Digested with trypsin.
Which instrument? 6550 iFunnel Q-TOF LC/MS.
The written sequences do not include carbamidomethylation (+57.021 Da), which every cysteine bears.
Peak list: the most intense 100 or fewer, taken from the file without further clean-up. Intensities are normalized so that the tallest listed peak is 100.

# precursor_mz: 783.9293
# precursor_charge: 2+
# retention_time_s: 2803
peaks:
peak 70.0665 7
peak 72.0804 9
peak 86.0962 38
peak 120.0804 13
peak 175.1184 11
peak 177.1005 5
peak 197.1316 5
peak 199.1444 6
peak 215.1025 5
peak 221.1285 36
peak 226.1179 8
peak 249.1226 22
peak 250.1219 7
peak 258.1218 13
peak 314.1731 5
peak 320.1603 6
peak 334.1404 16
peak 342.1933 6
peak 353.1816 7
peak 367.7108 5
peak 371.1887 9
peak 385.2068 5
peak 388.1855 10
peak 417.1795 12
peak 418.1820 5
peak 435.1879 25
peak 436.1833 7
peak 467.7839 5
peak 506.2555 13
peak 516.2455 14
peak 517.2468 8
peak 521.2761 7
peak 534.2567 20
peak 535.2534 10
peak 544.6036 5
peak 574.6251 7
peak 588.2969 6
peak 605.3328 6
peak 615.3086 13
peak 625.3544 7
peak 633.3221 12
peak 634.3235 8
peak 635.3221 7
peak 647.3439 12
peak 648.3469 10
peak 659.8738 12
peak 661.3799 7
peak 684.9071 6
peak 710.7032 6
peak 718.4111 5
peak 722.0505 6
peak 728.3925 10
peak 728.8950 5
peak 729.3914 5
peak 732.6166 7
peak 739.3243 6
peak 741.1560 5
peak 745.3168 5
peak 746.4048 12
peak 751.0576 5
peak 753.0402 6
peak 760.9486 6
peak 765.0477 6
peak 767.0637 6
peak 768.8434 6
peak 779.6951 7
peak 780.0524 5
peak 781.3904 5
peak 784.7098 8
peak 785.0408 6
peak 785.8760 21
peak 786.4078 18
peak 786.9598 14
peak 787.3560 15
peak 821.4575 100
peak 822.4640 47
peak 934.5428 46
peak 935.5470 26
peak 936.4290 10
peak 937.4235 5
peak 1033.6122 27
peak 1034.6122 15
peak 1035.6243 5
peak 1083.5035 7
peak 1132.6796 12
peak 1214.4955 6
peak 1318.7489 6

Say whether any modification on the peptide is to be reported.
None to report.

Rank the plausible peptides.
TFADVVLPAEHIVR - 99%

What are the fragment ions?
- imm P, 70.0665
- imm V, 72.0804
- imm L/I, 86.0962
- imm F, 120.0804
- y1+, 175.1184
- internal-VV, 199.1444
- internal-DV, 215.1025
- a2+, 221.1285
- b2+, 249.1226
- b3+, 320.1603
- internal-FAD, 334.1404
- internal-ADVV, 385.2068
- b4-H2O+, 417.1795
- b4-H2O+ M+1, 418.1820
- b4+, 435.1879
- a5+, 506.2555
- b5-H2O+, 516.2455
- b5-H2O+ M+1, 517.2468
- b5+, 534.2567
- b6-H2O+, 615.3086
- b6+, 633.3221
- b6+ M+1, 634.3235
- b12++, 647.3439
- y12++, 659.8738
- a7+, 718.4111
- b7-H2O+, 728.3925
- b7-H2O+ M+1, 729.3914
- b7+, 746.4048
- y7+, 821.4575
- y7+ M+1, 822.4640
- y8+, 934.5428
- y8+ M+1, 935.5470
- y9+, 1033.6122
- y9+ M+1, 1034.6122
- y9+ M+2, 1035.6243
- y10+, 1132.6796
- y12+, 1318.7489

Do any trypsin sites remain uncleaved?
None were missed.

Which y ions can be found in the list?
y1, y7, y8, y9, y10 and y12.

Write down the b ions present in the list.
b2, b3, b4, b5, b6, b7 and b12.